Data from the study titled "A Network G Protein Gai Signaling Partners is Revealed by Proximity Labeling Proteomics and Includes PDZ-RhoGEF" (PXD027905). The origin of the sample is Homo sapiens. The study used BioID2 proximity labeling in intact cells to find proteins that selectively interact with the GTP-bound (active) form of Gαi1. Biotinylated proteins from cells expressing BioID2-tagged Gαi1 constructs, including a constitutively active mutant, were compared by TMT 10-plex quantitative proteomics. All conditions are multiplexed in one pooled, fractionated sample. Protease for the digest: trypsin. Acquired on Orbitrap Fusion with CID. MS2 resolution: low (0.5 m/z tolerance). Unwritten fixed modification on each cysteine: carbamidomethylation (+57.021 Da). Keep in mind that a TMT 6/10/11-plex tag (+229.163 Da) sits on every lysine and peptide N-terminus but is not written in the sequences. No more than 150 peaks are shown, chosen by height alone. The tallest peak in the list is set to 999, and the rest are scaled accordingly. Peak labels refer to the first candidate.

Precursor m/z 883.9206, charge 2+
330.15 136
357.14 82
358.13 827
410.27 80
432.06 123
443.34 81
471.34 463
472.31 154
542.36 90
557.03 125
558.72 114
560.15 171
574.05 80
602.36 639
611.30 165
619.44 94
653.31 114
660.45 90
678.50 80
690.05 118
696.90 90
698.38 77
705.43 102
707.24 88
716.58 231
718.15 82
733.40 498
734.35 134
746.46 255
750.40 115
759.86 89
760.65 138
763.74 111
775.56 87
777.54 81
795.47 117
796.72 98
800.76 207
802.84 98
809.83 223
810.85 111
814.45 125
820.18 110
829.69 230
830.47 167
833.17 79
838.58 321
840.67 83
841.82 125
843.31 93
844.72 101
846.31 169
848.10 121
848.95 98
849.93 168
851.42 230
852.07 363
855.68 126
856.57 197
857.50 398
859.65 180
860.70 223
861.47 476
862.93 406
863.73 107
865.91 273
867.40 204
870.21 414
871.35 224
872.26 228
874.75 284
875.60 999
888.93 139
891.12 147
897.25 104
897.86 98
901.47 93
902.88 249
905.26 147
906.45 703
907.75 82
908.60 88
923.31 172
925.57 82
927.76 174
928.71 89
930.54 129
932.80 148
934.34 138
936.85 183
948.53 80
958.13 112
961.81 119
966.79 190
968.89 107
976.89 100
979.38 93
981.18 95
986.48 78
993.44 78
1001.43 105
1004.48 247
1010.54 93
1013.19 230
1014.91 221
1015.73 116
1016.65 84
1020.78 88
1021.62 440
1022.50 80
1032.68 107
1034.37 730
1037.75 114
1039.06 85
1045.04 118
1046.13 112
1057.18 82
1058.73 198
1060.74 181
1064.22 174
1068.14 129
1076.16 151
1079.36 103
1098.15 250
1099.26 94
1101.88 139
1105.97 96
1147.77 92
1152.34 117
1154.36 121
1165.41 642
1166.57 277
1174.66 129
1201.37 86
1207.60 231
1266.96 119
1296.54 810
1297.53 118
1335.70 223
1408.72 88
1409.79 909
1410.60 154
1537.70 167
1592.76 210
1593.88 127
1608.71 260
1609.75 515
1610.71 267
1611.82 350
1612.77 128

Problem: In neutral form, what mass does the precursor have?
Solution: 1765.827 Da, where the mass equals 2 times (m/z − 1.00728).

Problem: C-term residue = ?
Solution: R, that is, arginine.

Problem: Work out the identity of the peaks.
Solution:
432.06	y3
560.15	y4
746.46	y5
906.45	y6
1034.37	y7
1165.41	y8
1296.54	y9
1409.79	y10
358.13	b1
471.34	b2
602.36	b3
733.40	b4
861.47	b5
1021.62	b6
1207.60	b7
1335.70	b8
1592.76	b10
1004.48	b6-NH3
330.15	a1
443.34	a2
993.44	a6
705.43	a4 or y10++
472.31	b2 M+1
734.35	b4 M+1
1022.50	b6 M+1
1166.57	y8 M+1
1297.53	y9 M+1
1410.60	y10 M+1
1593.88	b10 M+1

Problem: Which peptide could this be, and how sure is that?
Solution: QLMMQCWQQER
Estimated confidence: 99%

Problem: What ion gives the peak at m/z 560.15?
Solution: m/z 560.15: y4, the last 4 residues (QQER), charge 1+.

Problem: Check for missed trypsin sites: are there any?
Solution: Zero.

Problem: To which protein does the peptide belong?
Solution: Ephrin type-A receptor 2 (EPHA2, P29317), residues 848 to 858.

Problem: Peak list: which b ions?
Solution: b1, b2, b3, b4, b5, b6, b7, b8 and b10.